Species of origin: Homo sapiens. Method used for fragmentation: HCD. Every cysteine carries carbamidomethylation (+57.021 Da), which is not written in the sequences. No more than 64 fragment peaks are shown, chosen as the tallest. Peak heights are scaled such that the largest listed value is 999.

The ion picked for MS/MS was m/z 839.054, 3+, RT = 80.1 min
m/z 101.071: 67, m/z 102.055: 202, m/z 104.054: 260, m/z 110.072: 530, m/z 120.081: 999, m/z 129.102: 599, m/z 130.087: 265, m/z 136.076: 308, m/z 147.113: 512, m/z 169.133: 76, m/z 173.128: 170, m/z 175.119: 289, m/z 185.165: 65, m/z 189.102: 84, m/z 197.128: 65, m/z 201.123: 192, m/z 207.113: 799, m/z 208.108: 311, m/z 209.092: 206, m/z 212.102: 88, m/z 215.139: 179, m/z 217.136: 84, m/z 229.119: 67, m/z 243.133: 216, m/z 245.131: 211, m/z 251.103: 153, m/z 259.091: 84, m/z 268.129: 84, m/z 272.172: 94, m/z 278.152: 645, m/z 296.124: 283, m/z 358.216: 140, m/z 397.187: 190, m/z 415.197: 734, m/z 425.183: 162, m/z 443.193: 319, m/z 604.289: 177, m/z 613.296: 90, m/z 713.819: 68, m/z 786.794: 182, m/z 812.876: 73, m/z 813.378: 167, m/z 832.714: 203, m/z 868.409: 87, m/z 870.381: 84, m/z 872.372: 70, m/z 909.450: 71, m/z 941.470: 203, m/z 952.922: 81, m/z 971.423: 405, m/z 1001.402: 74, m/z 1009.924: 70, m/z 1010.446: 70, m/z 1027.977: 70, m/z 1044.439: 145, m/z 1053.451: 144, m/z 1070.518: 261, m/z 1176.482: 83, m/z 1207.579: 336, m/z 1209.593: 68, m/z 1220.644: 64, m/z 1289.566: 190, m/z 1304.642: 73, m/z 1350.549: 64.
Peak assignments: a1 (101.071); Imm-E (102.055); Imm-M (104.054); Imm-H (110.072); Imm-F (120.081); y1-H2O (129.102); y1-NH3 (130.087); y1 (147.113); int SI-CO (173.128); int SI (201.123); b2-H2O (208.108); b2-NH3 (209.092); int IM-CO (217.136); int IM (245.131); y2 (278.152); b3-NH3 (296.124); b4-NH3 (443.193); y10^2 (604.289); b6-NH3 (613.296); b13-H2O^2 (713.819); y14^2 (812.876); y14^2 13C (813.378); precursor-H2O^3 (832.714); y15-H2O^2 (868.409); y8 (941.470); b17-H2O^2 (952.922); y17^2 (971.423); b18-H2O^2 (1009.924); b18-NH3^2 (1010.446); y18^2 (1027.977); b19-H2O^2 (1053.451); y9 (1070.518); b11-H2O (1176.482); y10 (1207.579); b12-H2O (1289.566)
Proposed peptide: QPSFLGMESCGIHETTFNSIMK isolated at M+1
Match probability: 90%
Explained intensity: 64%; Cleavages seen: 8 of 21; Neutral mass: 2514.140 Da (M+1 peak); Order not fixed by the main ion series: Q1-F4, G6-E8, S9-I12, T15-I20